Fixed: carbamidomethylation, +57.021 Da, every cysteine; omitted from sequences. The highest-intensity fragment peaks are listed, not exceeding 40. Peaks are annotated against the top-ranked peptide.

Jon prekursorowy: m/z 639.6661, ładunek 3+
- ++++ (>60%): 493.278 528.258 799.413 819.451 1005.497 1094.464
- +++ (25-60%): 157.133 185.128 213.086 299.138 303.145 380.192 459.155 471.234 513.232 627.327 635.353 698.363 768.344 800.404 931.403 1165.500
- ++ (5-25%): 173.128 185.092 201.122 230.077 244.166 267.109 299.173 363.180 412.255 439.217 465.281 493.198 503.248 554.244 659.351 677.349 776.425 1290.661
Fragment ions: internal PS at 185.092, internal ND at 230.077, b2 at 267.109, y2 at 303.145, internal GPAH at 363.180, b3 at 380.192, a4 at 465.281, y4 at 471.234, b4 at 493.278, b9 2+ at 503.248, internal PSVND at 513.232, y5 at 528.258, y6 at 627.327, b6-H2O at 659.351, b6 at 677.349, y7 at 698.363, b7 at 776.425, y8 at 799.413, b9 at 1005.497, b12 at 1290.661
Ranking: {"HELLPSVNDITAVGPAHF": "almost certain, 99%"}
Theoretical neutral mass: 1915.9792 Da; Precursor mass error: -1.4 ppm; Matched intensity: 51%; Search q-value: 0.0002; Taxon: Homo sapiens; Measured neutral mass: 1915.976 Da

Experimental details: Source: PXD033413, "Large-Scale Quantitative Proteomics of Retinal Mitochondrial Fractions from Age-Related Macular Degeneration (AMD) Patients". The sample comes from Homo sapiens. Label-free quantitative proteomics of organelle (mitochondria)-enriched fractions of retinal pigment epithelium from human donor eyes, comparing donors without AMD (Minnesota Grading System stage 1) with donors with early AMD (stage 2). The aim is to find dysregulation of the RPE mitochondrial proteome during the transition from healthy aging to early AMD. Conditions of this sample: material: retinal pigment epithelium, organelle-enriched fraction; clinical group: early AMD (Minnesota Grading System stage 2). The protease here was trypsin. Acquisition was done on Orbitrap Fusion Lumos.